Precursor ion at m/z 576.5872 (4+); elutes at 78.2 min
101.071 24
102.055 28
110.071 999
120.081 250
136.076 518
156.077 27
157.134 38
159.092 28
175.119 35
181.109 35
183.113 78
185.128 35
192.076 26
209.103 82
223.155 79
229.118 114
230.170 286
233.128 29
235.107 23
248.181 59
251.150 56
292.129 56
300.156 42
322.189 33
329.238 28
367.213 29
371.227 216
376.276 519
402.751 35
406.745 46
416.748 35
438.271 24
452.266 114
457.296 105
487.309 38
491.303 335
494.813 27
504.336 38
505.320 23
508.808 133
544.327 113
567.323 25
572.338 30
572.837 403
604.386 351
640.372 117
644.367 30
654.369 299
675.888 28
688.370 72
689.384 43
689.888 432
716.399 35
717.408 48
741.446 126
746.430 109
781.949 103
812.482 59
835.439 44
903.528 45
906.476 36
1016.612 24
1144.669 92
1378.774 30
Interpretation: (tmt)-RPYSVAIAGYALAHLDK(tmt) (prob. 99%)
Mods: a TMT 6/10/11-plex tag on the N-terminus and a TMT 6/10/11-plex tag on K17
Chemical formula: C101[13C]8H173N25[15N]2O27
Monoisotopic mass: 2302.3203 Da
Explained intensity: 82%
Observed mass: 2302.320 Da
Residues the ladder does not order: R1-S4
Matched peaks: y1+ = 376.276; y2+ = 491.303; y3+ = 604.386; y4+ = 741.446; y4++ = 371.227; y5+ = 812.482; y5++ = 406.745; y10++ = 644.367; b4++ = 367.213; b5++ = 416.748; b6+ = 903.528; b6++ = 452.266; b7+ = 1016.612; b7++ = 508.808; b8++ = 544.327; b9+ = 1144.669; b9++ = 572.837; b10++ = 654.369; b11+ = 1378.774; b11++ = 689.888; b12++ = 746.430; b13++ = 781.949; b14+++ = 567.323; b4-NH3+ = 716.399; int(AI-CO) = 157.134; int(AH-CO) = 181.109; int(AI) = 185.128; int(AH) = 209.103; int(HL-CO) = 223.155; int(LD) = 229.118; int(YA) = 235.107; int(HL) = 251.150; int(AGY) = 292.129; int(LAH) = 322.189; immonium H = 110.071; immonium Y = 136.076; whole tag = 230.170

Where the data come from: The sample originates from Canis lupus. Conditions of this sample: material: serum. The proteins had been digested by trypsin. The instrument was Q Exactive.